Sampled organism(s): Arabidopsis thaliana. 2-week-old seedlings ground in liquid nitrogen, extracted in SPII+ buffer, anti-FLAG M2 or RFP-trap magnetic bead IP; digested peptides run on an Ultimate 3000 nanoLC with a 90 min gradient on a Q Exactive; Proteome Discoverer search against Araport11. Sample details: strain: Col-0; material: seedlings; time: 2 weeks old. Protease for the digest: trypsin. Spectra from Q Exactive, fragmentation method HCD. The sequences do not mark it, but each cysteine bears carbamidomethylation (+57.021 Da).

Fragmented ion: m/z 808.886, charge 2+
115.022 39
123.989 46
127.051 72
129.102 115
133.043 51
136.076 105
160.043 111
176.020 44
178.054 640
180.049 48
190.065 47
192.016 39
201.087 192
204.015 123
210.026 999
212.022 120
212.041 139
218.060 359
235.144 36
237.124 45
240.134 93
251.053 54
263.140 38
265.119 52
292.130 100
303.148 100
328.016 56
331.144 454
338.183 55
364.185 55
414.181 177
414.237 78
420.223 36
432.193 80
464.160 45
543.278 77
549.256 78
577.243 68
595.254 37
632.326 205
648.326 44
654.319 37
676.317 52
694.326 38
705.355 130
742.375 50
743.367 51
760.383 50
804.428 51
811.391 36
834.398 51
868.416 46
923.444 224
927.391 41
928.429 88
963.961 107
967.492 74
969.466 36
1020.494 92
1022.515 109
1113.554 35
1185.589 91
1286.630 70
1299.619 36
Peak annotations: 133.043 a1, 136.076 immonium Y, 190.065 a2, 201.087 y2-H2O, 218.060 b2, 303.148 a3, 331.144 b3, 364.185 int TYV, 414.181 b4-H2O, 414.237 int KEGV, 420.223 int YQK, 432.193 b4, 577.243 b5-H2O, 595.254 b5, 632.326 y6, 676.317 b6-H2O, 694.326 b6, 742.375 y7-H2O, 743.367 y7-NH3, 760.383 y7, 923.444 y8, 1022.515 y9, 1113.554 b9, 1185.589 y10, 1286.630 y11, 1299.619 b11
Candidate peptides:
1. CGLTYVYQKEGVEA (99%)
Share of listed intensity explained: 41%
Bond coverage: 9 of 13
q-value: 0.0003
Protein: Ubiquitin-ribosomal protein eS31x fusion protein (RPS27AC, P59233)
Species: Arabidopsis thaliana
Neutral mass: 1615.757 Da
Residues whose order the peaks leave open: C1-G2, E10-G11, V12-A14